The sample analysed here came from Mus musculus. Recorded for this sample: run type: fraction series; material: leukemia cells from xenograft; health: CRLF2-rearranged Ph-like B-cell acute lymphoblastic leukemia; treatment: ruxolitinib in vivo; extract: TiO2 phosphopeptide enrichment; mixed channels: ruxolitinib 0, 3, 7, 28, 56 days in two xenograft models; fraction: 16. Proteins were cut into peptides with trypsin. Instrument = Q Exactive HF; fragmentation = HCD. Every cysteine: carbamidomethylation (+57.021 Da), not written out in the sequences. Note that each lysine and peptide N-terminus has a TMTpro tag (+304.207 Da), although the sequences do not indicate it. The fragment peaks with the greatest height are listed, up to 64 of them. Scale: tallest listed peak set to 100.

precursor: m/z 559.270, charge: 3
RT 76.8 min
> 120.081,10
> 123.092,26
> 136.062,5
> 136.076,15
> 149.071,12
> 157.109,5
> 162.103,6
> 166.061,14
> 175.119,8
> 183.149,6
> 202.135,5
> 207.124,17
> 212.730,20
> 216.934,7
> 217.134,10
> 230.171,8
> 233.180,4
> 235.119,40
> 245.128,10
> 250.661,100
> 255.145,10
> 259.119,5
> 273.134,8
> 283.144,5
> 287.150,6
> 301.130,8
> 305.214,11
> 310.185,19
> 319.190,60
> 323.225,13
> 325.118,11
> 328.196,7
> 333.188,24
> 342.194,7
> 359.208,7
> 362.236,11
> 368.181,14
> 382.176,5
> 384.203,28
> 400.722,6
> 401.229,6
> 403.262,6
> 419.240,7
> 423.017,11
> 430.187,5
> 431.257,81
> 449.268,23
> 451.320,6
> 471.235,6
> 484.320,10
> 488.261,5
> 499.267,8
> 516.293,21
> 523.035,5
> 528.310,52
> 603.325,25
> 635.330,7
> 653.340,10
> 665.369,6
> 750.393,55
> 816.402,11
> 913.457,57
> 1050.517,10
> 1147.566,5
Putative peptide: GS(+79.97)PHYFSPFRP, 99%
Mods: phosphorylation on S2
Chemical formula: C70[13C]7H108N17[15N]2O21P
Calculated monoisotopic mass: 1674.7880 Da
Share of listed intensity explained: 41%
Protein: Serine/arginine-rich splicing factor 9 (Srsf9, Q9D0B0)
Taxon: Mus musculus
Measured neutral mass: 1674.788 Da
Fragment annotation:
> 120.081,10 <F immonium>
> 123.092,26 <unknown>
> 136.062,5 <unknown>
> 136.076,15 <Y immonium>
> 149.071,12 <unknown>
> 157.109,5 <unknown>
> 162.103,6 <unknown>
> 166.061,14 <unknown>
> 175.119,8 <unknown>
> 183.149,6 <unknown>
> 202.135,5 <unknown>
> 207.124,17 <unknown>
> 212.730,20 <unknown>
> 216.934,7 <unknown>
> 217.134,10 <unknown>
> 230.171,8 <unknown>
> 233.180,4 <unknown>
> 235.119,40 <unknown>
> 245.128,10 <unknown>
> 250.661,100 <unknown>
> 255.145,10 <y2-NH3>
> 259.119,5 <unknown>
> 273.134,8 <unknown>
> 283.144,5 <unknown>
> 287.150,6 <unknown>
> 301.130,8 <unknown>
> 305.214,11 <tag ion>
> 310.185,19 <unknown>
> 319.190,60 <unknown>
> 323.225,13 <unknown>
> 325.118,11 <unknown>
> 328.196,7 <unknown>
> 333.188,24 <b4-H3PO4²⁺>
> 342.194,7 <unknown>
> 359.208,7 <unknown>
> 362.236,11 <b1>
> 368.181,14 <unknown>
> 382.176,5 <b4²⁺>
> 384.203,28 <unknown>
> 400.722,6 <unknown>
> 401.229,6 <y3-H2O>
> 403.262,6 <unknown>
> 419.240,7 <y3>
> 423.017,11 <unknown>
> 430.187,5 <unknown>
> 431.257,81 <b2-H3PO4>
> 449.268,23 <unknown>
> 451.320,6 <unknown>
> 471.235,6 <unknown>
> 484.320,10 <unknown>
> 488.261,5 <SPFR internal>
> 499.267,8 <y4-NH3>
> 516.293,21 <y4>
> 523.035,5 <unknown>
> 528.310,52 <b3-H3PO4>
> 603.325,25 <y5>
> 635.330,7 <unknown>
> 653.340,10 <unknown>
> 665.369,6 <b4-H3PO4>
> 750.393,55 <y6>
> 816.402,11 <unknown>
> 913.457,57 <y7>
> 1050.517,10 <y8>
> 1147.566,5 <y9>